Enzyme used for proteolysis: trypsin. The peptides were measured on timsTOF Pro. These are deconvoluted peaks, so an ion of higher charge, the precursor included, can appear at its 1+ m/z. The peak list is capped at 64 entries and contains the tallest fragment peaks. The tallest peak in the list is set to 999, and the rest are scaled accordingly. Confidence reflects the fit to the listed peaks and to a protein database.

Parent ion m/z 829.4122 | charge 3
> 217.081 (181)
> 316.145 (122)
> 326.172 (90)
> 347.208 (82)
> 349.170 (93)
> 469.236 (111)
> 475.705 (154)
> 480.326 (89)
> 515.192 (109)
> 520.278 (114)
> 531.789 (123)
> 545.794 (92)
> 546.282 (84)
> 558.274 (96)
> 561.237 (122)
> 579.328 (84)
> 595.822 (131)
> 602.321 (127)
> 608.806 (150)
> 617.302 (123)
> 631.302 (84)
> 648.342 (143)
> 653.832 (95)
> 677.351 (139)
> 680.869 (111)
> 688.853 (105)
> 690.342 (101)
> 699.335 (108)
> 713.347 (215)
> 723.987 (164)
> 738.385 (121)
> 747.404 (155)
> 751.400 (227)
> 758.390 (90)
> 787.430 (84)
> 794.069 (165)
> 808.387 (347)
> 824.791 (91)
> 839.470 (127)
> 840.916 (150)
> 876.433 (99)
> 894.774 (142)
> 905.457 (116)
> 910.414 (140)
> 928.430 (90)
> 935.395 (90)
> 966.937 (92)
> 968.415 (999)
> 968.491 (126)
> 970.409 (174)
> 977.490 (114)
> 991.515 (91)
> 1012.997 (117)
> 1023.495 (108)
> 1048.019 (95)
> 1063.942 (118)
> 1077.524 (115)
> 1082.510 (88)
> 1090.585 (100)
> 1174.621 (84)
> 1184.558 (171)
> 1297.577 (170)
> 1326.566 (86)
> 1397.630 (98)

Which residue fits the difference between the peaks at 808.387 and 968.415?
A difference of 160.028 is observed; it matches cysteine (C) with carbamidomethylation, residue mass 160.031.

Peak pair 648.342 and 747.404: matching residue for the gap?
The observed gap, 99.062, agrees with the residue mass of valine (V), 99.068.

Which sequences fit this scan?
VKEYQVETIVDTLC[+57.0215]TNMLSDK
Confidence: very high

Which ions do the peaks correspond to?
y8 968.415, y7 808.387, b13-NH3++ 751.400, y11 1297.577, b6 747.404, y8-H2O++ 475.705, b5 648.342, b17++ 1012.997, b8 977.490, b4 520.278, b9 1090.585, b7 876.433, y3 349.170, b9++ 545.794, b5-NH3 631.302